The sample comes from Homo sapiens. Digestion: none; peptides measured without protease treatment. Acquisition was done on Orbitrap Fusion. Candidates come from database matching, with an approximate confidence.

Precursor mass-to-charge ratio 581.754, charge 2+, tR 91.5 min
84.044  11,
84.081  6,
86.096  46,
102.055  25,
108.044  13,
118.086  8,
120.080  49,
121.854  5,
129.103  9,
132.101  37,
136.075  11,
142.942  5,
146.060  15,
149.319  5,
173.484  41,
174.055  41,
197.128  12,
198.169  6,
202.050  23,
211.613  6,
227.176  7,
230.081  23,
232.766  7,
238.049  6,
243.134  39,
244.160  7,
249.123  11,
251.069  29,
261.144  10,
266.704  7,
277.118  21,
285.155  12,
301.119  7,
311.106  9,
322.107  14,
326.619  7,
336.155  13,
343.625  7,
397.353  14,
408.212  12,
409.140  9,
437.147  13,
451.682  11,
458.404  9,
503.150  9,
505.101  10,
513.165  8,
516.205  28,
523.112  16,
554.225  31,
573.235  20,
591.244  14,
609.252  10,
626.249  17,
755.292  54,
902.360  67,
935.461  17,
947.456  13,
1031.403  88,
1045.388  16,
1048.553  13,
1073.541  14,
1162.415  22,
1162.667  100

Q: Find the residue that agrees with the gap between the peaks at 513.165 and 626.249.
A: For a gap of 113.084, the match is leucine or isoleucine (L/I), with residue mass 113.084.

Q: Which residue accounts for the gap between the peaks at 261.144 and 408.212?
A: Gap of 147.068 observed, consistent with residue mass 147.068 for phenylalanine (F).

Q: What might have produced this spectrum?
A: YM[Oxidation]SDIEFEL
Reliability: 0.99
Close rivals: none

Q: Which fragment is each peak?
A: 1031.403: b8; 902.360: b7; 755.292: b6; 120.080: Imm-F; 86.096: Imm-L/I; 243.134: y2-H2O; 132.101: y1; 102.055: Imm-E; 573.235: p-NH3^2+; 626.249: b5; 408.212: y3; 84.044: Imm-E-H2O; 136.075: Imm-Y; 261.144: y2; 311.106: b2; 513.165: b4

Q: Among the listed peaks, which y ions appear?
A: y1, y2 and y3.

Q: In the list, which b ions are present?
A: b2, b4, b5, b6, b7 and b8.